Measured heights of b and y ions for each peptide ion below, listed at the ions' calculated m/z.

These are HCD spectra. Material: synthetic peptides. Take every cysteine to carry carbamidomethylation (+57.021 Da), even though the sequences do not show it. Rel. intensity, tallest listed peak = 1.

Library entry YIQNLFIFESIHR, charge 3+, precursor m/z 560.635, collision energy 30
175.119(0.210) (y1)
256.651(0.020) (y4(2+))
277.155(0.140) (b2)
312.178(0.170) (y2)
321.172(0.020) (y5(2+))
394.706(0.140) (y6(2+))
405.213(0.040) (b3)
425.262(0.100) (y3)
451.248(0.030) (y7(2+))
512.294(0.410) (y4)
519.256(0.080) (b4)
524.782(0.100) (y8(2+))
581.324(0.020) (y9(2+))
632.340(0.160) (b5)
638.346(0.070) (y10(2+))
641.337(0.460) (y5)
702.375(0.090) (y11(2+))
779.409(0.090) (b6)
788.405(1.000) (y6)
892.493(0.040) (b7)
901.489(0.440) (y7)
1048.557(0.430) (y8)
1161.641(0.080) (y9)
1275.684(0.020) (y10)

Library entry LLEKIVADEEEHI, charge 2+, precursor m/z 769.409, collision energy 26
227.175(0.428) (b2)
269.161(0.571) (y2)
356.218(0.286) (b3)
398.203(0.143) (y3)
484.313(0.428) (b4)
591.804(0.428) (y10(2+))
597.397(0.714) (b5)
656.325(0.714) (y11(2+))
696.465(0.428) (b6)
703.862(0.857) (b12(2+))
712.867(0.571) (y12(2+))
767.503(0.143) (b7)
771.316(0.286) (y6)
842.353(0.714) (y7)
941.421(1.000) (y8)
1054.505(0.571) (y9)
1182.600(0.143) (y10)
1269.657(0.286) (b11)

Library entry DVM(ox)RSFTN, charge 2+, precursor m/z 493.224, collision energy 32
133.061(1.000) (y1)
215.103(0.200) (b2)
234.108(0.360) (y2)
427.197(0.060) (b7(2+))
518.239(0.060) (b4)
605.271(0.210) (b5)
624.310(0.180) (y5)
752.340(0.350) (b6)
771.345(0.400) (y6)
853.387(0.260) (b7)

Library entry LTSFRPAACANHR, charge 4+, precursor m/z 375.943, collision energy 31
156.593(0.100) (y2(2+))
175.119(1.000) (y1)
215.139(0.160) (b2)
249.133(0.070) (y4(2+))
312.178(0.280) (y2)
329.148(0.180) (y5(2+))
426.221(0.470) (y3)
429.544(0.100) (y11(3+))
448.711(0.190) (y8(2+))
463.226(0.050) (y12(3+))
497.258(0.780) (y4)
526.762(0.170) (y9(2+))
600.296(0.910) (y10(2+))
643.812(0.710) (y11(2+))
657.289(0.430) (y5)
728.326(0.150) (y6)
799.363(0.070) (y7)
896.416(0.350) (y8)

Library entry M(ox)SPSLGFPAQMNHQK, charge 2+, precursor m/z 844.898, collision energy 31
235.075(0.180) (b2)
412.230(0.090) (y3)
419.159(0.080) (b4)
477.235(0.050) (y8(2+))
526.273(0.140) (y4)
657.314(0.090) (y5)
727.864(0.380) (y13(2+))
736.333(0.030) (b7)
771.380(0.030) (y14(2+))
785.372(0.030) (y6)
856.409(0.030) (y7)
953.462(1.000) (y8)
1100.531(0.180) (y9)
1157.552(0.440) (y10)
1270.636(0.090) (y11)
1357.668(0.050) (y12)
1454.721(0.140) (y13)

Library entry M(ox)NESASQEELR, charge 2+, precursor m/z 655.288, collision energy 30
175.119(0.130) (y1)
262.086(0.520) (b2)
288.203(0.140) (y2)
391.128(0.370) (b3)
417.246(0.080) (y3)
478.160(0.040) (b4)
546.288(0.070) (y4)
674.347(0.120) (y5)
761.379(0.540) (y6)
832.416(0.380) (y7)
919.448(1.000) (y8)
1022.373(0.050) (b9)
1048.491(0.370) (y9)
1162.533(0.130) (y10)

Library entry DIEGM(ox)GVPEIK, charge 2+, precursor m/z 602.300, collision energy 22
147.113(0.140) (y1)
229.118(0.310) (b2)
260.197(0.070) (y2)
358.161(0.130) (b3)
395.212(0.020) (y7(2+))
423.723(0.040) (y8(2+))
486.292(1.000) (y4)
488.244(0.300) (y9(2+))
562.218(0.070) (b5)
619.239(0.050) (b6)
642.382(0.230) (y6)
718.308(0.440) (b7)
789.417(0.180) (y7)
846.439(0.400) (y8)
975.482(0.360) (y9)
1057.487(0.070) (b10)

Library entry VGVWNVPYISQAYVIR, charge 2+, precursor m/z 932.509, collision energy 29
256.166(0.020) (b3)
442.245(0.030) (b4)
556.288(0.090) (b5)
605.335(0.020) (y10(2+))
654.869(0.010) (y11(2+))
655.356(0.110) (b6)
836.462(0.060) (y7)
949.547(0.020) (y8)
1112.610(0.030) (y9)
1209.663(1.000) (y10)
1308.731(0.080) (y11)
1422.774(0.080) (y12)
1608.853(0.010) (y13)

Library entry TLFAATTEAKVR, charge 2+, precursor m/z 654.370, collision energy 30
175.119(0.130) (y1)
215.139(0.740) (b2)
274.187(0.060) (y2)
362.207(0.370) (b3)
402.282(0.050) (y3)
402.732(0.070) (y7(2+))
433.245(0.120) (b4)
438.251(0.160) (y8(2+))
473.319(0.140) (y4)
473.769(0.260) (y9(2+))
504.282(0.040) (b5)
547.304(1.000) (y10(2+))
602.362(0.150) (y5)
603.846(0.110) (y11(2+))
703.410(0.320) (y6)
706.377(0.010) (b7)
804.457(0.650) (y7)
875.495(0.770) (y8)
946.532(0.700) (y9)
1093.600(0.660) (y10)
1133.620(0.020) (b11)